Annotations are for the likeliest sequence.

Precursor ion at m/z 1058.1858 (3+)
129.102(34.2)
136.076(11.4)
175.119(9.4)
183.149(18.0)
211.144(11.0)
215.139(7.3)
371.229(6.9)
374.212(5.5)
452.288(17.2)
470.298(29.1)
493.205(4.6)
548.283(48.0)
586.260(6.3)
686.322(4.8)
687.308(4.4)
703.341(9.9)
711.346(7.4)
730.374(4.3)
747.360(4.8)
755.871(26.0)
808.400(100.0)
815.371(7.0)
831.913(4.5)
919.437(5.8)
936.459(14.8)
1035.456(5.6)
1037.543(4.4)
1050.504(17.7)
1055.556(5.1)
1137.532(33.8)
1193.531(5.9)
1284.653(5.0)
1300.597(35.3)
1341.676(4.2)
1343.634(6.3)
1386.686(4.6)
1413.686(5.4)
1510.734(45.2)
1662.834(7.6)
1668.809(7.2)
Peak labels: [(175.119, "y(1) +R"), (548.283, "y(4) +PFE"), (711.346, "y(5) +Y"), (808.400, "y(6) +P"), (936.459, "y(7) +Q"), (1050.504, "y(8) +N"), (1137.532, "y(9) +S"), (1300.597, "y(10) +Y"), (1413.686, "y(11) +I"), (1510.734, "y(12) +P"), (755.871, "y(12)^2+"), (1668.809, "y(14) +GT"), (371.229, "b(3) +EIK"), (470.298, "b(4) +V"), (1055.556, "b(9)"), (1284.653, "b(11) +TQ"), (1341.676, "b(12) +G"), (831.913, "b(15)^2+ +YGT"), (919.437, "y(7)-NH3"), (747.360, "y(12)-NH3^2+"), (452.288, "b(4)-H2O"), (1037.543, "b(9)-H2O"), (215.139, "a(2)"), (183.149, "int. PI-CO"), (211.144, "int. PI"), (493.205, "int. YSNQ"), (586.260, "int. PSSWQ"), (687.308, "int. PSSWQT"), (703.341, "int. PIYSNQ"), (136.076, "imm. Y")]
Proposed peptide: EIKVPSSWQTQGYGTPIYSNQPYPFER [99%]
Elemental formula: C146H210N36O44
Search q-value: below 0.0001
Protein match: beta-galactosidase (Amuc_0824, B2UQC2)
Residues: 111-137
Neutral mass: 3171.536 Da
Order not shown by the fragments: E1-K3, P5-Q9, T10-Q11, G14-T15, P24-E26

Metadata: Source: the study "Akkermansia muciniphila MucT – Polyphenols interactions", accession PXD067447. Sample source (organism): Akkermansia muciniphila ATCC BAA-835. Protease for the digest: trypsin. The peptide ions were fragmented by HCD; the mass spectrometer was Orbitrap Exploris 480.